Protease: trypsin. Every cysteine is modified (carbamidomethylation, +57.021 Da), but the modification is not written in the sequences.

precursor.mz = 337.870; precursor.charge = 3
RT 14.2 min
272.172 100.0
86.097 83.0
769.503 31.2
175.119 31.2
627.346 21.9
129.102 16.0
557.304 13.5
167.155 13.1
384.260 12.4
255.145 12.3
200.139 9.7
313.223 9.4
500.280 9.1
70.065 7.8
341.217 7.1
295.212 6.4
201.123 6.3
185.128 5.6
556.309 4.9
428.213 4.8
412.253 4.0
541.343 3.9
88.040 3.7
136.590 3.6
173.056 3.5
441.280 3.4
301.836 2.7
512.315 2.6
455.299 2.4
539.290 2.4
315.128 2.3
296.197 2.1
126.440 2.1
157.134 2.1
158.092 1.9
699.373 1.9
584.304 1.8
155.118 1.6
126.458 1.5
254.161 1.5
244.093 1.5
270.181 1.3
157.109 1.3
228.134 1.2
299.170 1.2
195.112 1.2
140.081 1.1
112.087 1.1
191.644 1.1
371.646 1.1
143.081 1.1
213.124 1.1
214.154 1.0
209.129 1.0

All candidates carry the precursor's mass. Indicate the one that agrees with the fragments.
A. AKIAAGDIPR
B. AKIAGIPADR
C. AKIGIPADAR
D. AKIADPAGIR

A; AKIAAGDIPR.

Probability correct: 99%
Fragment matches:
y1: 175.119
y2: 272.172
y2++: 136.590
y4: 500.280
y5: 557.304
y7: 699.373
b2: 200.139
b3: 313.223
b4: 384.260
b5: 455.299
b6: 512.315
b7: 627.346
y1-H2O: 157.109
y1-NH3: 158.092
y2-H2O: 254.161
y2-NH3: 255.145
y5-H2O: 539.290
b3-H2O: 295.212
b3-NH3: 296.197
internal AA: 143.081
internal IA-CO: 157.134
internal GD: 173.056
internal IA: 185.128
internal AGD: 244.093
internal AAGD: 315.128
Imm-P: 70.065
Imm-L/I: 86.097
Imm-D: 88.040
Imm-R-NH3: 112.087